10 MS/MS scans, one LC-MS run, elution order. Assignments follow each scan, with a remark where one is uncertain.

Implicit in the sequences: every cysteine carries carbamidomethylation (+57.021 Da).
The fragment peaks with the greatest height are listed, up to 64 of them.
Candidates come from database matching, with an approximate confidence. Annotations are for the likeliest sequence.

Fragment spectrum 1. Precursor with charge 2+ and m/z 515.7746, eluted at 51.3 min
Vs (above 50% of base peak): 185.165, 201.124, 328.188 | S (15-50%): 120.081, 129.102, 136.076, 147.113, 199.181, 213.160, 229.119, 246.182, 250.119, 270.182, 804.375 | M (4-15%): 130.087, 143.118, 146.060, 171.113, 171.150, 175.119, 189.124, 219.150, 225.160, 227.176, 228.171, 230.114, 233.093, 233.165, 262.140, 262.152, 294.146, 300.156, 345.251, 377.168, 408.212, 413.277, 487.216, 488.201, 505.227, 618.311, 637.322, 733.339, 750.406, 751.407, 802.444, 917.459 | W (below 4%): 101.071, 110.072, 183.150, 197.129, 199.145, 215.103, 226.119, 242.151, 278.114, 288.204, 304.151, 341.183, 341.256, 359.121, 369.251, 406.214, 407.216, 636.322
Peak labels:
147.113: y1
262.140: y2
377.168: y3
505.227: y4
618.311: y5
733.339: y6
804.375: y7
917.459: y8
227.176: b2
129.102: y1-H2O
130.087: y1-NH3
487.216: y4-H2O
488.201: y4-NH3
751.407: b7-H2O
199.181: a2
101.071: imm Q
Suggested sequence: ILADIQDDK
Estimated confidence: 0.99
Also possible: none
PTMs: none; Mass error: +0.4 ppm; Cleavages seen: 8 of 8; From protein: Addiction module toxin, RelE/StbE family (HMPREF0397_0748, D5RC13); Location: 64-72; Observed mass: 1029.535 Da

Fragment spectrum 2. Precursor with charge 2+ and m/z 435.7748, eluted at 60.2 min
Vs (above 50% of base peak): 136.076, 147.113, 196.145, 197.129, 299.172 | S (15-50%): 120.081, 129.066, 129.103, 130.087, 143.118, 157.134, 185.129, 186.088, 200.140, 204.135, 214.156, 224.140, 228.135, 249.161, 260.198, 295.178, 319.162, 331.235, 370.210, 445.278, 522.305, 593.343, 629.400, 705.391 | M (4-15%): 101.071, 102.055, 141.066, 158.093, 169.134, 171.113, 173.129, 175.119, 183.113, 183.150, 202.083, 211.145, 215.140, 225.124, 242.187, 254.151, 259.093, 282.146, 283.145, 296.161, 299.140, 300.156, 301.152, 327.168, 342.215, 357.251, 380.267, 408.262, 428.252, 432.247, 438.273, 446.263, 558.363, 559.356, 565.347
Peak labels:
147.113: y1
260.198: y2
331.235: y3
445.278: y4
558.363: y5
629.400: y6
129.103: y1-H2O
130.087: y1-NH3
242.187: y2-H2O
428.252: y4-NH3
224.140: b2-H2O
225.124: b2-NH3
295.178: b3-H2O
296.161: b3-NH3
408.262: b4-H2O
522.305: b5-H2O
593.343: b6-H2O
101.071: a1
214.156: a2
299.172: int ALN
370.210: int ALNA
Suggested sequence: QIALNAIK
Estimated confidence: 0.99
Also possible: none
PTMs: none; Mass error: +1.8 ppm; Cleavages seen: 6 of 7; From protein: Multifunctional fusion protein (msrB, D5RDT2); Location: 287-294; Observed mass: 869.535 Da

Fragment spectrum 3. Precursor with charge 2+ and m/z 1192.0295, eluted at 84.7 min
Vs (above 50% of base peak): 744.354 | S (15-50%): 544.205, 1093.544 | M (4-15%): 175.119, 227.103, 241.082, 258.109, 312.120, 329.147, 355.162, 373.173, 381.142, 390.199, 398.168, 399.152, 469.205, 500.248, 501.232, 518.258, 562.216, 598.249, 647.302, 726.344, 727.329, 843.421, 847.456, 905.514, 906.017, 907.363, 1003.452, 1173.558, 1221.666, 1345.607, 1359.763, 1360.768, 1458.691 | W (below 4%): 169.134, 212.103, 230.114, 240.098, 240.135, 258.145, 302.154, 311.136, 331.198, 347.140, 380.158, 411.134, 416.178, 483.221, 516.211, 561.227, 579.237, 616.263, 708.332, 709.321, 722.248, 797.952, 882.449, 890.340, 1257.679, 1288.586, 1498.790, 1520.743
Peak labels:
390.199: y3
518.258: y4
647.302: y5
744.354: y6
843.421: y7
1003.452: y8
1173.558: y10
1288.586: y11
1345.607: y12
1458.691: y13
258.109: b2
329.147: b3
416.178: b4
579.237: b5
258.145: y2-H2O
373.173: y3-NH3
500.248: y4-H2O
501.232: y4-NH3
726.344: y6-H2O
727.329: y6-NH3
240.098: b2-H2O
241.082: b2-NH3
311.136: b3-H2O
312.120: b3-NH3
398.168: b4-H2O
399.152: b4-NH3
561.227: b5-H2O
562.216: b5-NH3
722.248: b6-NH3
907.363: b8-H2O
230.114: a2
227.103: int PE
347.140: int CSV
355.162: int PEQ
411.134: int SYC
469.205: int PEQN
598.249: int PEQNE
Suggested sequence: QEASYCSVLGDGLCVPEQNEK
Estimated confidence: 0.99
Also possible: none
PTMs: only the fixed ones; Mass error: -1.0 ppm; Cleavages seen: 14 of 20; From protein: Ion-translocating oxidoreductase complex subunit B (rnfB, D5RF75); Location: 351-371; Observed mass: 2382.044 Da

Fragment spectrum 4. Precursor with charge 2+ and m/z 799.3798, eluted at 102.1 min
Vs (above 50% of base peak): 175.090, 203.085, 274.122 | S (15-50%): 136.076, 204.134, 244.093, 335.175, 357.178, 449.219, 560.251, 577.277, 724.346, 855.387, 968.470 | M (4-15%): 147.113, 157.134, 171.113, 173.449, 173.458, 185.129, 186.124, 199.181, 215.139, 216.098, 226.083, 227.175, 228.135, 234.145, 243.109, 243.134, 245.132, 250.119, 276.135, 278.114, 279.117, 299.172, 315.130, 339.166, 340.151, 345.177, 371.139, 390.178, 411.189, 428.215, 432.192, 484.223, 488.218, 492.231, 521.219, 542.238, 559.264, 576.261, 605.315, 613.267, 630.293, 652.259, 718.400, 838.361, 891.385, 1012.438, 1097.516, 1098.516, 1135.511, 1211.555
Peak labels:
147.113: y1
204.134: y2
335.175: y3
449.219: y4
577.277: y5
724.346: y6
855.387: y7
968.470: y8
1097.516: y9
1211.555: y10
203.085: b2
274.122: b3
630.293: b6
186.124: y2-H2O
432.192: y4-NH3
560.251: y5-NH3
838.361: y7-NH3
484.223: b5-NH3
613.267: b6-NH3
175.090: a2
157.134: int AL-CO
185.129: int AL
215.139: int EI-CO
216.098: int NE-CO
226.083: int NE-H2O
228.135: int LN
243.109: int QN
243.134: int EI
244.093: int NE
245.132: int IM
276.135: int FQ
279.117: int MF
299.172: int ALN
339.166: int LNE-H2O
357.178: int LNE
390.178: int FQN
428.215: int ALNE
488.218: int NEIM
521.219: int MFQN
1098.516: y9 M+1
Suggested sequence: AMALNEIMFQNMGK
Estimated confidence: 0.99
Also possible: none
PTMs: none; Mass error: -0.7 ppm; Cleavages seen: 12 of 13; From protein: MFS transporter (HMPREF0397_1482, D5RE47); Location: 116-129; Observed mass: 1596.745 Da

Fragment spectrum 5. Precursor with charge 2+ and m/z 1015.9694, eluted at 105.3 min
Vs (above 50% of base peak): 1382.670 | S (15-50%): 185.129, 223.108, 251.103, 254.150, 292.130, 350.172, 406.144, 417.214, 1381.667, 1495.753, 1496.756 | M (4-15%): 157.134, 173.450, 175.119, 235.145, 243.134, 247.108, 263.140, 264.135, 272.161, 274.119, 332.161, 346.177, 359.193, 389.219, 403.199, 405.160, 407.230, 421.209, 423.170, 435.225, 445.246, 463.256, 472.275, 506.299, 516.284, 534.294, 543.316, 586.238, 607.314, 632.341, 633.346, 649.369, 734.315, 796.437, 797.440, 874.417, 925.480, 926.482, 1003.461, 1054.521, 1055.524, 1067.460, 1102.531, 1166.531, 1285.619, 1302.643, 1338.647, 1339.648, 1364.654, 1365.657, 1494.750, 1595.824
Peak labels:
607.314: y5
1067.460: y9
1166.531: y10
292.130: b2
423.170: b3
359.193: y3-CH4SO
472.275: y4-CH4SO
543.316: y5-CH4SO
874.417: y8-CH4SO
1003.461: y9-CH4SO
1102.531: y10-CH4SO
1302.643: y12-CH4SO
274.119: b2-H2O
405.160: b3-H2O
406.144: b3-NH3
734.315: b6-H2O
264.135: a2
Suggested sequence: QYMLESIVETDDALM[Oxidation]EK
Estimated confidence: 0.90
Also possible: none
PTMs: oxidation on M15; Mass error: +0.9 ppm; Cleavages seen: 5 of 16; From protein: Elongation factor G (fusA, Q8R602); Location: 214-230; Observed mass: 2029.924 Da
Likely interfering peptide: ALSYVIPTEEEFPYTIR, charge 2, m/z 1014.52; its peaks: y1 175.119, b2 185.129, b3 272.161, b4 435.225, b5 534.294, y5 649.369, y6 796.437, y7 925.480, y8 1054.521, y11 1381.667, y12 1494.750

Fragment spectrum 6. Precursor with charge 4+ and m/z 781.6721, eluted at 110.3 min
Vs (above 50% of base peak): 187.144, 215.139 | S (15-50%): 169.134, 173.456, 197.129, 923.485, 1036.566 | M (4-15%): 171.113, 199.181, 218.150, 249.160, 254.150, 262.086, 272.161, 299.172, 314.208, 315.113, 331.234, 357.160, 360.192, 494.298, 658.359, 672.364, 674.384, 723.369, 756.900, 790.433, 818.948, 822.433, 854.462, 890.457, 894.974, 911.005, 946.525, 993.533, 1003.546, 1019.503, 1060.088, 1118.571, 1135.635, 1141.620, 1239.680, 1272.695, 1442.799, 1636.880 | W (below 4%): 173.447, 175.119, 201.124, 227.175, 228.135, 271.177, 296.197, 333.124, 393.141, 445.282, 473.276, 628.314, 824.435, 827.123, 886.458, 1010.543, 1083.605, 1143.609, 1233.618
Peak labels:
218.150: y2
331.234: y3
494.298: y4
723.369: y6
822.433: y7
923.485: y8
1036.566: y9
1135.635: y10
1272.695: y11
1442.799: y13
790.433: y14++
1636.880: y15
818.948: y15++
854.462: y16++
911.005: y17++
946.525: y18++
1003.546: y19++
1060.088: y20++
1141.620: y21++
1239.680: y23++
215.139: b2
314.208: b3
201.124: y2-NH3
197.129: b2-H2O
296.197: b3-H2O
628.314: b6-H2O
824.435: b8-H2O
187.144: a2
171.113: int VA
228.135: int LN
254.150: int VAT-H2O
262.086: int TC
272.161: int VAT
299.172: int LNA
315.113: int ATC-H2O
333.124: int ATC
357.160: int CPV
360.192: int PVY
393.141: int NDY
473.276: int PVYL
658.359: int PVYLNA
Suggested sequence: TLVATCPVYLNALAGHGIHVITVNDYLAK
Estimated confidence: 0.99
Also possible: none
PTMs: only the fixed ones; Mass error: +0.2 ppm; Cleavages seen: 21 of 28; From protein: Protein translocase subunit SecA (secA, D5RFL2); Location: 109-137; Observed mass: 3122.659 Da

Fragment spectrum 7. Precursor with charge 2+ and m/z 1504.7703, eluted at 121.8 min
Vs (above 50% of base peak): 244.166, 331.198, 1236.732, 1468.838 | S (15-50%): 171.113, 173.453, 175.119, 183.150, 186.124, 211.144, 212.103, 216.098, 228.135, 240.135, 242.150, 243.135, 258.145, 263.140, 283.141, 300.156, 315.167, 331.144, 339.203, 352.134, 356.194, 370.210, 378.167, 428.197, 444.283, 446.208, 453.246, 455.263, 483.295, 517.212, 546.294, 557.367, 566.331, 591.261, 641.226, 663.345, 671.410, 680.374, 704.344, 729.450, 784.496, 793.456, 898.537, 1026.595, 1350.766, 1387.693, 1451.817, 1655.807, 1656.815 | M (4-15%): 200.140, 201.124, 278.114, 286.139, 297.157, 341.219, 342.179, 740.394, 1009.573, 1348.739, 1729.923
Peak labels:
244.166: y2
331.198: y3
444.283: y4
557.367: y5
671.410: y6
784.496: y7
898.537: y8
1026.595: y9
1236.732: y11
1350.766: y12
1451.817: y13
171.113: b2
258.145: b3
1009.573: y9-NH3
240.135: b3-H2O
704.344: b7-H2O
315.167: int GSIG
339.203: int PIQ
341.219: int LNL
342.179: int NLN
352.134: int GMY
356.194: int IQN
378.167: int YVD
453.246: int NPIQ
455.263: int NLNL
566.331: int PIQNL
680.374: int PIQNLN
Suggested sequence: IGSIGMYVDTSGVNYTNPIQNLNLLSPK
Estimated confidence: 0.90
Also possible: none
PTMs: none; Mass error: -2.1 ppm; Cleavages seen: 13 of 27; From protein: Autotransporter beta-domain protein (HMPREF0397_0488, D5RBA3); Location: 1652-1679; Observed mass: 3007.526 Da

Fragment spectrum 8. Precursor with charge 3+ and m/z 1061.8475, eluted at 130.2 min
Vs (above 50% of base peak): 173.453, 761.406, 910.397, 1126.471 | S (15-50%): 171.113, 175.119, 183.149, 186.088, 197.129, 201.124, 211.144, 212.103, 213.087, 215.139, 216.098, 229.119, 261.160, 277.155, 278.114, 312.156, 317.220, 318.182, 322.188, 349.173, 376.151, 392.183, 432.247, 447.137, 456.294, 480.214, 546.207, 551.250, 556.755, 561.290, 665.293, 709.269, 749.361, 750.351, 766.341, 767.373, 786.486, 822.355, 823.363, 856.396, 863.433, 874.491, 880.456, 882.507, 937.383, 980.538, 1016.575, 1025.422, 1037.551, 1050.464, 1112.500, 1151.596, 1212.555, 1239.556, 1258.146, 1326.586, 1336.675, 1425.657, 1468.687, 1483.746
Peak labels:
317.220: y3
432.247: y4
561.290: y5
761.406: y7
874.491: y8
1037.551: y9
1151.596: y10
1336.675: y13
1483.746: y14
171.113: b2
1425.657: b28-NH3++
Suggested sequence: GIEPDYVAGHSVGEFAAFGGANYLSIEDAVK
Estimated confidence: 0.90
Also possible: none
PTMs: none; Mass error: +0.3 ppm; Cleavages seen: 10 of 30; From protein: Malonyl CoA-acyl carrier protein transacylase (fabD, D5RC76); Location: 81-111; Observed mass: 3182.521 Da

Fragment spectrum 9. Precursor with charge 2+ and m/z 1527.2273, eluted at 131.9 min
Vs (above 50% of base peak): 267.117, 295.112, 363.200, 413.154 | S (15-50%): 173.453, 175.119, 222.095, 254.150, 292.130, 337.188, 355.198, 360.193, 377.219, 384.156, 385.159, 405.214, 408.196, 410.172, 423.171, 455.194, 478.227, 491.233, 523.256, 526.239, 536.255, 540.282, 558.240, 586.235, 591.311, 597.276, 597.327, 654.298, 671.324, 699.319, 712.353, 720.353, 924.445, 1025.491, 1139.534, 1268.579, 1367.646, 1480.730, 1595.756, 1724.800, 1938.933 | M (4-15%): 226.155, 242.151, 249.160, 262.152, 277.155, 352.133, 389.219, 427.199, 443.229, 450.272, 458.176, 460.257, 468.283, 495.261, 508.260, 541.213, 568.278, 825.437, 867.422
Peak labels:
175.119: y1
262.152: y2
363.200: y3
478.227: y4
591.311: y5
720.353: y6
867.422: y7
924.445: y8
1025.491: y9
1139.534: y10
1268.579: y11
1367.646: y12
1480.730: y13
1595.756: y14
1724.800: y15
1938.933: y17
295.112: b2
408.196: b3
536.255: b5
699.319: b6
267.117: a2
508.260: a5
671.324: a6
242.151: int LAG
249.160: int YL-CO
254.150: int PGV
277.155: int YL
292.130: int AGY
355.198: int PGVT
384.156: int GYY
405.214: int YLAG
455.194: int AGYY
468.283: int PGVTI
597.327: int PGVTIE
Suggested sequence: MYLAGYYPGVTIEDIVENTGFEIDTSR
Estimated confidence: 0.99
Also possible: none
PTMs: none; Mass error: +0.8 ppm; Cleavages seen: 20 of 26; From protein: Glutaconate CoA-transferase subunit B (gctB, D5RC24); Location: 209-235; Observed mass: 3052.440 Da

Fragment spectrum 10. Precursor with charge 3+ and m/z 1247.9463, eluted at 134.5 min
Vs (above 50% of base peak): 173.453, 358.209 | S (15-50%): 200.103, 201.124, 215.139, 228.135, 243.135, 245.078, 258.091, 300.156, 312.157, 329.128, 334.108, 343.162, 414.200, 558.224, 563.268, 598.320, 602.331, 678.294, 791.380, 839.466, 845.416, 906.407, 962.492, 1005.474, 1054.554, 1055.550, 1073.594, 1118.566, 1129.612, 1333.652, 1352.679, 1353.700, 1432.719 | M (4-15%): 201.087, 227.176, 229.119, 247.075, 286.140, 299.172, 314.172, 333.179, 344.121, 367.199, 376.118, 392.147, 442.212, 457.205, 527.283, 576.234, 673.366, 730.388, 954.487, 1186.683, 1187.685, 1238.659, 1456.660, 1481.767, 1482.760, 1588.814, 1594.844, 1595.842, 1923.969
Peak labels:
839.466: y7
1054.554: y9
1238.659: y11
1481.767: y13
1594.844: y14
243.135: b2
576.234: b5
312.157: b3-H2O
558.224: b5-H2O
215.139: a2
1482.760: y13 M+1
1595.842: y14 M+1
Suggested sequence: ELSMDEFWALNVEAIAPCALENAITNHEAELIK
Estimated confidence: 0.45
Also possible: EISMDEFWALNVEAIAPCALENAITNHEAELIK, probability 0.45
The I/L forms fit the peaks equally well.
Observed mass: 3740.817 Da

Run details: Species: Fusobacterium nucleatum subsp. nucleatum ATCC 23726. Conditions of this sample: strain: ATCC 23726; material: cells; genome: NZ_CP028109.1. Enzyme used for proteolysis: trypsin. Acquired on Orbitrap Fusion with HCD.